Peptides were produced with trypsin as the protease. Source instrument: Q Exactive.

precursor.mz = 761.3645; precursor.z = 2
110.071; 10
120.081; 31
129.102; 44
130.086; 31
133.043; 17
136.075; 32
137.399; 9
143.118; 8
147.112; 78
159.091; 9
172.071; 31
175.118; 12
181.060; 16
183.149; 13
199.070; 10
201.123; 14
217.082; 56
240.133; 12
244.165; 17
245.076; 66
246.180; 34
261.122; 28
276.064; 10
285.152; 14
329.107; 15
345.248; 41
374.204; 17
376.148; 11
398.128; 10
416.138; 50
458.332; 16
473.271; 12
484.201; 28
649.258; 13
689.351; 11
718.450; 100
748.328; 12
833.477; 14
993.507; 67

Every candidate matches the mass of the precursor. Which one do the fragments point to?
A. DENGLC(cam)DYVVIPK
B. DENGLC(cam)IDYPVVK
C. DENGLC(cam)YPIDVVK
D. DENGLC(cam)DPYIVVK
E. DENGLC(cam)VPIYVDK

Choice D (DENGLC(cam)DPYIVVK). b and y ions matched in the spectrum: 7 for A, 7 for B, 7 for C, 9 for D and 5 for E.

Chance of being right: 99%
Marked peaks:
- 129.102: y1-H2O+
- 130.086: y1-NH3+
- 133.043: imm(C(cam))
- 136.075: imm(Y)
- 147.112: y1+
- 172.071: int NG
- 217.082: a2+
- 245.076: b2+
- 246.180: y2+
- 261.122: int PY
- 276.064: int C(cam)D
- 345.248: y3+
- 374.204: int PYI
- 376.148: int DPY
- 398.128: b4-H2O+
- 416.138: b4+
- 458.332: y4+
- 718.450: y6+
- 833.477: y7+
- 993.507: y8+